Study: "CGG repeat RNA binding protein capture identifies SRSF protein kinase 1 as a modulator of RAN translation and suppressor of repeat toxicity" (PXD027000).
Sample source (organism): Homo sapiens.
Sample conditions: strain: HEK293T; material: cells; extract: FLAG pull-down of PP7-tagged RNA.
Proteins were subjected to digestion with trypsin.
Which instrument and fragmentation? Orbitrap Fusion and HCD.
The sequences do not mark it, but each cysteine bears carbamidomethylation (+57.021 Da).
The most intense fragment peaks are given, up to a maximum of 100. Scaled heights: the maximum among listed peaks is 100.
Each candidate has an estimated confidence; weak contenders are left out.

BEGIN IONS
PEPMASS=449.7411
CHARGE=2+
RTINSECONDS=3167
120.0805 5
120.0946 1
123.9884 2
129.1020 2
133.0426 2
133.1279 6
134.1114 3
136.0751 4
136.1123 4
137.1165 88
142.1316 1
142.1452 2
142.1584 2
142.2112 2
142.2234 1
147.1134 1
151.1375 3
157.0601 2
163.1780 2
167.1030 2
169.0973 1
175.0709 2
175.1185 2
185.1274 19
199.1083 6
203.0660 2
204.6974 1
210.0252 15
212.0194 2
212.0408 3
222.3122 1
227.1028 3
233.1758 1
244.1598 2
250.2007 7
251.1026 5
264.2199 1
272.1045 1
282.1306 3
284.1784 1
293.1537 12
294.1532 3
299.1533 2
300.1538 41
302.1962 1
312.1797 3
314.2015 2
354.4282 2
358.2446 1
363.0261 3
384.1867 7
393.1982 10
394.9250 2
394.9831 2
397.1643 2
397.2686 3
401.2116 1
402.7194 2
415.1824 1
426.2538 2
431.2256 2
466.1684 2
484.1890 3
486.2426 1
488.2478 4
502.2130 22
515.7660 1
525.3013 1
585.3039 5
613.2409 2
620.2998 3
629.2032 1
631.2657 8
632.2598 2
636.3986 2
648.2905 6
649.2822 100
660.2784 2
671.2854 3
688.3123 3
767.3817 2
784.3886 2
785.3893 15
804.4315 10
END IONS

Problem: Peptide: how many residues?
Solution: The peptide is 7 residues long.

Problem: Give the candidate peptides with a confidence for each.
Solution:
  IK(+8.01)FSDDR(+10.01) - 0.99

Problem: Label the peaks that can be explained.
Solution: 185.1274 is y1, 300.1538 is y2, 415.1824 is y3, 502.2130 is y4, 649.2822 is y5, 785.3893 is y6, 393.1982 is y6++, 250.2007 is b2, 397.2686 is b3, 631.2657 is y5-H2O, 632.2598 is y5-NH3, 767.3817 is y6-H2O, 233.1758 is b2-NH3, 175.0709 is int(SD-CO), 203.0660 is int(SD), 486.2426 is int(K(+8.01)FSD), 120.0805 is immonium F

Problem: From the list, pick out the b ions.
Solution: b2 and b3.

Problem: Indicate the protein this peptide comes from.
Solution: Putative RNA-binding protein Luc7-like 2 (LUC7L2, Q9Y383), residues 28 to 34.

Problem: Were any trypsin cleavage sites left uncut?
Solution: Count: 0.

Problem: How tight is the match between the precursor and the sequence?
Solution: The mass error is +0.2 ppm, as the calculated m/z is 449.7410.